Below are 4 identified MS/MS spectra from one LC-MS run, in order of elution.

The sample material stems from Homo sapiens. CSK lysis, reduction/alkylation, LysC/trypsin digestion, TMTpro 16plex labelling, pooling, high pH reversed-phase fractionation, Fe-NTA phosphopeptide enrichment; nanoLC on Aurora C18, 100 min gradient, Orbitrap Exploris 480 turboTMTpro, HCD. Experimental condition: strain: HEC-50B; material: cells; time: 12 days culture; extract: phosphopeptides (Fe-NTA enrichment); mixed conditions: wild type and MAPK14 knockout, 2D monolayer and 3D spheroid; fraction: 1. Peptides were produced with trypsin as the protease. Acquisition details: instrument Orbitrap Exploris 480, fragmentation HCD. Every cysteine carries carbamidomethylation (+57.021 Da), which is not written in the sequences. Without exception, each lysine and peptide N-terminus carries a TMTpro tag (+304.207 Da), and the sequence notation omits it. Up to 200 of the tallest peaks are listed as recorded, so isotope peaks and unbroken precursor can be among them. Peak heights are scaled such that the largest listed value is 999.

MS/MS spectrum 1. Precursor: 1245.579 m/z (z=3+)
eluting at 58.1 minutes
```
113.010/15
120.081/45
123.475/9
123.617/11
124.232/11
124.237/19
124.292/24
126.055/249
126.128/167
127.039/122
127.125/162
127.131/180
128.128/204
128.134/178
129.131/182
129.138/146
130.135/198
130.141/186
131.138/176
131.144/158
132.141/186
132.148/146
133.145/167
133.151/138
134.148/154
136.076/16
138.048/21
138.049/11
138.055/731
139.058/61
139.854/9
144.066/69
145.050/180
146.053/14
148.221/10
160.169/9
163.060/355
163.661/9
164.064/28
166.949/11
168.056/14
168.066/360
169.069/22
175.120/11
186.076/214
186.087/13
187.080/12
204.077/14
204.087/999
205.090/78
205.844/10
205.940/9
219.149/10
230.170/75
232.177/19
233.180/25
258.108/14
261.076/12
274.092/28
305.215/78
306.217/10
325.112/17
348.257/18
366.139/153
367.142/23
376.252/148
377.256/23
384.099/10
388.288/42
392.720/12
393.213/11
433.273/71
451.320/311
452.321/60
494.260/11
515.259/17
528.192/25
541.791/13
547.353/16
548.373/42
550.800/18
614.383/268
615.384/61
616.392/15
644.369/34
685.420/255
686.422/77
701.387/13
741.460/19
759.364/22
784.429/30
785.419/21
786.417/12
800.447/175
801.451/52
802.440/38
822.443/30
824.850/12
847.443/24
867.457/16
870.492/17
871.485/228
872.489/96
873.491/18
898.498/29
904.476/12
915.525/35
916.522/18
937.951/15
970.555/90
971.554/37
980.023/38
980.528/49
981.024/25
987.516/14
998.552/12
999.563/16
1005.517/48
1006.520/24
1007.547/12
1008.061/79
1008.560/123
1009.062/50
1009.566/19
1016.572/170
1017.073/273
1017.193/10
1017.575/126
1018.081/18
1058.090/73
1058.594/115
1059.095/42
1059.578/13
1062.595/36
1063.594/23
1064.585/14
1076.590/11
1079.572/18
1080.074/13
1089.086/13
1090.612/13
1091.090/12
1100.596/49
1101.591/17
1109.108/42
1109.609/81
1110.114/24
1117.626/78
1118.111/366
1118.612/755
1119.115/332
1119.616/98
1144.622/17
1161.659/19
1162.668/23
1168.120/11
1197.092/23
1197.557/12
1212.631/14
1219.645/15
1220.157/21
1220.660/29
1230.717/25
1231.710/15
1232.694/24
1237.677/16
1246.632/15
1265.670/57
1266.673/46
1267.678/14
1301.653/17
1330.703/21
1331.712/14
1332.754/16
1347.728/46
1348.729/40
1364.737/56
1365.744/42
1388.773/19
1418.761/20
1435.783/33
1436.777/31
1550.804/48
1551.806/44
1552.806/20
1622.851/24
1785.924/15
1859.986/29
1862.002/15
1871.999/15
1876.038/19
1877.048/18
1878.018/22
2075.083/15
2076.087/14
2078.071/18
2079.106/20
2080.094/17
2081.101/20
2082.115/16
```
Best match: AGPN[+1702.5813]GTLFVADAYK, 0.90
Matched intensity: 75% | Bonds covered: 11 of 13
Peak annotations:
- 204.087: HexNAc oxonium
- 1118.612: Y1^2+ 13C
- 138.055: HexNAc fragment oxonium
- 1118.111: Y1^2+
- 168.066: HexNAc-2H2O oxonium
- 1119.115: Y1^2+ 13C2
- 451.320: y1
- 1017.073: Y0^2+ 13C
- 614.383: y2
- 685.420: y3
- 871.485: y5
- 186.076: HexNAc-H2O oxonium
- 128.128: tag reporter
- 130.135: tag reporter
- 132.141: tag reporter
- 130.141: tag reporter
- 129.131: tag reporter
- 127.131: tag reporter
- 128.134: tag reporter
- 131.138: tag reporter
- 800.447: y4
- 1016.572: Y0^2+
- 126.128: tag reporter
- 133.145: tag reporter
- 127.125: tag reporter
- 131.144: tag reporter
- 134.148: tag reporter
- 366.139: HexHexNAc oxonium
- 376.252: b1
- 129.138: tag reporter
- 132.148: tag reporter
- 133.151: tag reporter
- 1017.575: Y0^2+ 13C2
- 1119.616: Y1^2+ 13C3
- 872.489: y5 13C
- 970.555: y6
- 205.090: HexNAc oxonium 13C
- 1117.626: y7
- 305.215: intact tag
- 686.422: y3 13C
- 433.273: b2
- 144.066: HexNAc fragment oxonium
- 615.384: y2 13C
- 139.058: HexNAc fragment oxonium 13C
- 452.321: y1 13C
- 801.451: y4 13C
- 1100.596: y7-NH3
- 1347.728: b11
- 120.081: imm(F)
- 1348.729: b11 13C
- 802.440: b6
- 971.554: y6 13C
- 1062.595: b8
- 915.525: b7
- 644.369: b4
- 784.429: b6-H2O
- 1220.660: Y2^2+ 13C2
- 898.498: b7-NH3
- 1230.717: y8
- 528.192: Hex2HexNAc oxonium
- 1232.694: b10
- 367.142: HexHexNAc oxonium 13C
- 377.256: b1 13C
- 1162.668: b9 13C
- 1063.594: b8 13C
- 169.069: HexNAc-2H2O oxonium 13C
- 785.419: b6-NH3
- 1220.157: Y2^2+ 13C
- 1330.703: b11-NH3
- 1418.761: b12
- 1388.773: y10
- 1161.659: b9
- 550.800: y7-NH3^2+
- 348.257: a1
- 873.491: y5 13C2
- 1018.081: Y0^2+ 13C3
- 916.522: b7 13C
- 1101.591: y7-NH3 13C
- 136.076: imm(Y)
- 867.457: Y3^3+
- 1219.645: Y2^2+
- 1231.710: y8 13C
- 616.392: y2 13C2
- 1331.712: b11-NH3 13C
- 258.108: int. ADA
- 187.080: HexNAc-H2O oxonium 13C
- 786.417: b6-NH3 13C
- 306.217: intact tag 13C

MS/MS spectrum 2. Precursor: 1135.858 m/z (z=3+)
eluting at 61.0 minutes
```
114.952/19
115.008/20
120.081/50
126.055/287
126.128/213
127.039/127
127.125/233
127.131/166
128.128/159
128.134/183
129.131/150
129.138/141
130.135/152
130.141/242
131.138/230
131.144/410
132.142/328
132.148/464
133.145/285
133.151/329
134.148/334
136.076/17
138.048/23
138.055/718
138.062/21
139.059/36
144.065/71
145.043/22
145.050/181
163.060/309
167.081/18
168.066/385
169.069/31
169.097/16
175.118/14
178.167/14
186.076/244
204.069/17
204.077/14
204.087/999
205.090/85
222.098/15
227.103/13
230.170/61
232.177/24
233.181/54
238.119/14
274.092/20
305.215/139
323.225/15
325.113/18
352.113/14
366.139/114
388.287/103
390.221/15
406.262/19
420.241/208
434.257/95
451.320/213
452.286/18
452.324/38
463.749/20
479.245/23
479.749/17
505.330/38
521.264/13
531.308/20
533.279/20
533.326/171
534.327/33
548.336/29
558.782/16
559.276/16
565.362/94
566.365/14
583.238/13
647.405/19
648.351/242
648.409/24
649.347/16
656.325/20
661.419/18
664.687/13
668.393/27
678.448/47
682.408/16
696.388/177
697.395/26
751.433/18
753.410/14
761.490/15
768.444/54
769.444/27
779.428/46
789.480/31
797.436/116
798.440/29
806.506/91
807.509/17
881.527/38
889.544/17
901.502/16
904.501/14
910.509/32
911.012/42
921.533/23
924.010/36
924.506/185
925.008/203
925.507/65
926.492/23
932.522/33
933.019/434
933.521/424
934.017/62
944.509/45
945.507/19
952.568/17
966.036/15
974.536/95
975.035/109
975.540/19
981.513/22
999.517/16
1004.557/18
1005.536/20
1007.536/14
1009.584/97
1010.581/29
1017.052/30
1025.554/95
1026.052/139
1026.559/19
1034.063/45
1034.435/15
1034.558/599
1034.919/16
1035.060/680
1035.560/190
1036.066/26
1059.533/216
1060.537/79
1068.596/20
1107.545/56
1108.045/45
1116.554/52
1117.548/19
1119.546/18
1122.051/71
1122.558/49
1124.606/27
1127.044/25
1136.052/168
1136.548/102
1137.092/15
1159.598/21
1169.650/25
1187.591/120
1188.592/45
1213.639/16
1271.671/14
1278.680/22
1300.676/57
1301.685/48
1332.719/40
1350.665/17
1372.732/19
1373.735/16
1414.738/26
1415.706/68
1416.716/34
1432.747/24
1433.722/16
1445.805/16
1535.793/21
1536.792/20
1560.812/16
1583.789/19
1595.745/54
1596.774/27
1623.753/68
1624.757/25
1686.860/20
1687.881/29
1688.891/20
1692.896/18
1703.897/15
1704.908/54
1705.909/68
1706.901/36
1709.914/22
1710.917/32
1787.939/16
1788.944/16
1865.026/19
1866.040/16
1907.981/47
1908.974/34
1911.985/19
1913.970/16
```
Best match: DIYTFDGALN[+1540.5285]K, 0.90
Matched intensity: 69% | Bonds covered: 10 of 10
Peak annotations:
- 204.087: HexNAc oxonium
- 138.055: HexNAc fragment oxonium
- 1035.060: Y1^2+ 13C
- 1034.558: Y1^2+
- 132.148: tag reporter
- 933.019: Y0^2+
- 933.521: Y0^2+ 13C
- 131.144: tag reporter
- 168.066: HexNAc-2H2O oxonium
- 134.148: tag reporter
- 133.151: tag reporter
- 132.142: tag reporter
- 133.145: tag reporter
- 186.076: HexNAc-H2O oxonium
- 130.141: tag reporter
- 127.125: tag reporter
- 131.138: tag reporter
- 1059.533: b6
- 126.128: tag reporter
- 451.320: y1
- 420.241: b1
- 1035.560: Y1^2+ 13C2
- 128.134: tag reporter
- 696.388: b3
- 533.326: b2
- 127.131: tag reporter
- 128.128: tag reporter
- 130.135: tag reporter
- 129.131: tag reporter
- 129.138: tag reporter
- 305.215: intact tag
- 1187.591: b8
- 797.436: b4
- 366.139: HexHexNAc oxonium
- 565.362: y2
- 806.506: y5
- 205.090: HexNAc oxonium 13C
- 1060.537: b6 13C
- 144.065: HexNAc fragment oxonium
- 934.017: Y0^2+ 13C2
- 1300.676: b9
- 1116.554: b7
- 120.081: imm(F)
- 1301.685: b9 13C
- 678.448: y3
- 779.428: b4-H2O
- 944.509: b5
- 1188.592: b8 13C
- 1332.719: y9
- 505.330: a2
- 452.324: y1 13C
- 139.059: HexNAc fragment oxonium 13C
- 534.327: b2 13C
- 169.069: HexNAc-2H2O oxonium 13C
- 789.480: y5-NH3
- 798.440: b4 13C
- 548.336: y2-NH3
- 668.393: a3
- 769.444: a4
- 697.395: b3 13C
- 1036.066: Y1^2+ 13C3
- 1169.650: y8
- 926.492: b5-H2O
- 921.533: y6
- 1159.598: a8
- 1068.596: y7
- 1865.026: Y0
- 945.507: b5 13C
- 1117.548: b7 13C
- 661.419: y3-NH3
- 807.509: y5 13C
- 1866.040: Y0 13C
- 566.365: y2 13C

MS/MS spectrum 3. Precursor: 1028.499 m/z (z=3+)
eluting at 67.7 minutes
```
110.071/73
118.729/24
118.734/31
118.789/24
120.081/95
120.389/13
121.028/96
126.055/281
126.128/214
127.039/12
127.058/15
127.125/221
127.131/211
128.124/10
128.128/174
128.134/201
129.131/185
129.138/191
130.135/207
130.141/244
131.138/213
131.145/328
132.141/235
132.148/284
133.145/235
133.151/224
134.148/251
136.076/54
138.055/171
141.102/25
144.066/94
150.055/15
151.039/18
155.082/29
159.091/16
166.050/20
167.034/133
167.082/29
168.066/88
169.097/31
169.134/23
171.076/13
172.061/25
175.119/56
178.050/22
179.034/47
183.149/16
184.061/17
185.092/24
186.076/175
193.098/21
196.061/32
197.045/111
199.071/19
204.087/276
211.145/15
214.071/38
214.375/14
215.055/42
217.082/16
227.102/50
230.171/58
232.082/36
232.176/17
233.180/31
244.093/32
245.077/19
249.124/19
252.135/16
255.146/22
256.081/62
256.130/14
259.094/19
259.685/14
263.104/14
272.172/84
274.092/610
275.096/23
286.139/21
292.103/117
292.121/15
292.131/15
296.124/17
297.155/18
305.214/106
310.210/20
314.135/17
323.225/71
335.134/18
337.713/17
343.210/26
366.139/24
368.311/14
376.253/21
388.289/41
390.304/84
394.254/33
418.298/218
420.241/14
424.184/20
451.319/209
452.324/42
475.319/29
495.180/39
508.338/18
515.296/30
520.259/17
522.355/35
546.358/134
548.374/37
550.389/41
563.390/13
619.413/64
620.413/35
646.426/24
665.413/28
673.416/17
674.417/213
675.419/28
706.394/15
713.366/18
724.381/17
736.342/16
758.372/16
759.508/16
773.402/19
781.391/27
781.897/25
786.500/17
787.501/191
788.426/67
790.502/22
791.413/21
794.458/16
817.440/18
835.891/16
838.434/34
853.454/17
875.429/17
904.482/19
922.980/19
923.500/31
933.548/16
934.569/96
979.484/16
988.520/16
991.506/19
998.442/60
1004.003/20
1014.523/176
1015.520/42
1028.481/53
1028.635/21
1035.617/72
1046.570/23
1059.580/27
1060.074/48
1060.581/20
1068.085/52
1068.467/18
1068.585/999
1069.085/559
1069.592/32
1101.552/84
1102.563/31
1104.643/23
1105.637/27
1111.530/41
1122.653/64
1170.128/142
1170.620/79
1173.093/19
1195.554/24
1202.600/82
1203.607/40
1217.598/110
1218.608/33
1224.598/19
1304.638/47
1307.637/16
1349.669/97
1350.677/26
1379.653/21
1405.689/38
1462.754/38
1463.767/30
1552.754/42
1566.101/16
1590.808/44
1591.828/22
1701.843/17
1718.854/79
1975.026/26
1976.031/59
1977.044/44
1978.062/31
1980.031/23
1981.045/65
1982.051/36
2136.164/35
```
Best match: IQQLFTSPESSVTAAPR with O-linked sugar of composition HexNAc1Hex1NeuAc2 (+947.323 Da); the site is not settled, 0.90
Peak annotations:
- 1068.585: Y0^2+
- 274.092: NeuAc-H2O oxonium
- 1069.085: Y0^2+ 13C
- 131.145: tag reporter
- 132.148: tag reporter
- 204.087: HexNAc oxonium
- 134.148: tag reporter
- 130.141: tag reporter
- 133.145: tag reporter
- 132.141: tag reporter
- 133.151: tag reporter
- 127.125: tag reporter
- 418.298: b1
- 126.128: tag reporter
- 131.138: tag reporter
- 674.417: b3
- 127.131: tag reporter
- 130.135: tag reporter
- 128.134: tag reporter
- 129.138: tag reporter
- 787.501: b4
- 129.131: tag reporter
- 1014.523: y10
- 186.076: HexNAc-H2O oxonium
- 128.128: tag reporter
- 138.055: HexNAc fragment oxonium
- 1170.128: Y1^2+
- 546.358: b2
- 292.103: NeuAc oxonium
- 305.214: intact tag
- 1349.669: y13
- 934.569: b5
- 120.081: imm(F)
- 144.066: HexNAc fragment oxonium
- 168.066: HexNAc-2H2O oxonium
- 1101.552: y11
- 272.172: y2
- 390.304: a1
- 1202.600: y12
- 1170.620: Y1^2+ 13C
- 1035.617: b6
- 788.426: y8
- 1122.653: b7
- 175.119: y1
- 227.102: int. PE
- 1590.808: y15
- 1015.520: y10 13C
- 1203.607: y12 13C
- 1462.754: y14
- 2136.164: Y0
- 1069.592: Y0^2+ 13C2
- 1102.563: y11 13C
- 169.097: int. AP
- 515.296: y5
- 1463.767: y14 13C
- 167.082: int. SP-H2O
- 675.419: b3 13C
- 1105.637: b7-H2O 13C
- 1350.677: y13 13C
- 343.210: y3
- 141.102: int. AP-CO
- 366.139: HexHexNAc oxonium
- 185.092: int. SP
- 646.426: a3
- 1104.643: b7-H2O
- 275.096: NeuAc-H2O oxonium 13C
- 255.146: y2-NH3
- 286.139: int. TSP
- 199.071: int. ES-H2O
- 249.124: int. FT
- 296.124: int. SPE-H2O
- 314.135: int. SPE
- 759.508: a4
- 217.082: int. ES
- 128.124: tag reporter

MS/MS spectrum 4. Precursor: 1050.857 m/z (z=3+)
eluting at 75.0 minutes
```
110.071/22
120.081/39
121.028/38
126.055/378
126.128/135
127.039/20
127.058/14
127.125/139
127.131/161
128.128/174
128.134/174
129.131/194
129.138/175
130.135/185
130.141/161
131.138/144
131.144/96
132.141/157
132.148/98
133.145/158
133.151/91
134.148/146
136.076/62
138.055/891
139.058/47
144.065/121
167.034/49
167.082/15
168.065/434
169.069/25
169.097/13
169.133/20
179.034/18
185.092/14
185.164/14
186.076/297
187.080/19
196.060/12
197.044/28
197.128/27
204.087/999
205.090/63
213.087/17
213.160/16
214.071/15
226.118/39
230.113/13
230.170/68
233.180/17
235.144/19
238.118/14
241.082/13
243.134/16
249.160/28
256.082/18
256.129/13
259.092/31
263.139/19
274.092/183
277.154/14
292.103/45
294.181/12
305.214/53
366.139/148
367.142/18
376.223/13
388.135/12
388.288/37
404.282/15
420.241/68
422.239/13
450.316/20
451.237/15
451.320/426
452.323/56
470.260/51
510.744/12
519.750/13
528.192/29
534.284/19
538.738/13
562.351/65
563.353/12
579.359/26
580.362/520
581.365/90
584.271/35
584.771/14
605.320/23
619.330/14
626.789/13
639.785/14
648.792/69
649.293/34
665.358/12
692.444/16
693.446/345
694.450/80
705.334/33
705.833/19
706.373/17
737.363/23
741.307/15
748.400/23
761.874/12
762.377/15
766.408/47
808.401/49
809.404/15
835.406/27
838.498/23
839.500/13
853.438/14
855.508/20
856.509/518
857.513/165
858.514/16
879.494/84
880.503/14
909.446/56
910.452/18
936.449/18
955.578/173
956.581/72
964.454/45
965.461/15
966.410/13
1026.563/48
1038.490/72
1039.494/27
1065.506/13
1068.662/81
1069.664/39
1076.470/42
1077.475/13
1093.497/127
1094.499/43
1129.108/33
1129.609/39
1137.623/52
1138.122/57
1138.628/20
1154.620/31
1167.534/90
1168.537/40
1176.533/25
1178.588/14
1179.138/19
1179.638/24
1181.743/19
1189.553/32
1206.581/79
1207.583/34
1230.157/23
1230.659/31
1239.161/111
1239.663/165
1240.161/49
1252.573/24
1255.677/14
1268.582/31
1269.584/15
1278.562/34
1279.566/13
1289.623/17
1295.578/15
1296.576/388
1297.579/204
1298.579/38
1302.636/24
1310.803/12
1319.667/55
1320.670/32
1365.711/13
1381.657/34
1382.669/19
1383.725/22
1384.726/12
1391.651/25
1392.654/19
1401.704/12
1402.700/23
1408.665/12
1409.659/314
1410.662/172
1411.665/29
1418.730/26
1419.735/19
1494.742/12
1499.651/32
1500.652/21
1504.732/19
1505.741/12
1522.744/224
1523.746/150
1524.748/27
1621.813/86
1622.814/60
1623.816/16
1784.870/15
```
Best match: DNATEEEILVYLEK with an N-glycan of about 876 Da, composition not settled, 0.90
Peak annotations:
- 204.087: HexNAc oxonium
- 138.055: HexNAc fragment oxonium
- 580.362: y2
- 856.509: y4
- 168.065: HexNAc-2H2O oxonium
- 451.320: y1
- 693.446: y3
- 186.076: HexNAc-H2O oxonium
- 129.131: tag reporter
- 130.135: tag reporter
- 129.138: tag reporter
- 128.128: tag reporter
- 128.134: tag reporter
- 955.578: y5
- 1239.663: Y1^2+ 13C
- 857.513: y4 13C
- 130.141: tag reporter
- 127.131: tag reporter
- 133.145: tag reporter
- 132.141: tag reporter
- 366.139: HexHexNAc oxonium
- 134.148: tag reporter
- 131.138: tag reporter
- 127.125: tag reporter
- 126.128: tag reporter
- 1093.497: b7
- 144.065: HexNAc fragment oxonium
- 1239.161: Y1^2+
- 132.148: tag reporter
- 131.144: tag reporter
- 133.151: tag reporter
- 581.365: y2 13C
- 1068.662: y6
- 694.450: y3 13C
- 1206.581: b8
- 956.581: y5 13C
- 420.241: b1
- 562.351: y2-H2O
- 205.090: HexNAc oxonium 13C
- 136.076: imm(Y)
- 1138.122: Y0^2+ 13C
- 452.323: y1 13C
- 1319.667: b9
- 305.214: intact tag
- 1137.623: Y0^2+
- 1240.161: Y1^2+ 13C2
- 139.058: HexNAc fragment oxonium 13C
- 964.454: b6
- 1094.499: b7 13C
- 1076.470: b7-NH3
- 1069.664: y6 13C
- 1207.583: b8 13C
- 1320.670: b9 13C
- 1189.553: b8-NH3
- 259.092: int. EE
- 528.192: Hex2HexNAc oxonium
- 249.160: int. YL-CO
- 835.406: b5
- 1418.730: b10
- 169.069: HexNAc-2H2O oxonium 13C
- 1302.636: b9-NH3
- 838.498: y4-H2O
- 605.320: b3
- 1138.628: Y0^2+ 13C2
- 235.144: int. VY-CO
- 1419.735: b10 13C
- 1181.743: y7
- 263.139: int. VY
- 534.284: b2
- 187.080: HexNAc-H2O oxonium 13C
- 367.142: HexHexNAc oxonium 13C
- 706.373: b4
- 858.514: y4 13C2
- 243.134: int. EI
- 213.160: int. LV
- 965.461: b6 13C
- 277.154: int. YL
- 1178.588: a8
- 185.164: int. LV-CO
- 1065.506: a7
- 376.223: int. LVY
- 1077.475: b7-NH3 13C
- 839.500: y4-H2O 13C
- 241.082: int. EE-H2O
- 563.353: y2-H2O 13C
- 388.135: int. EEE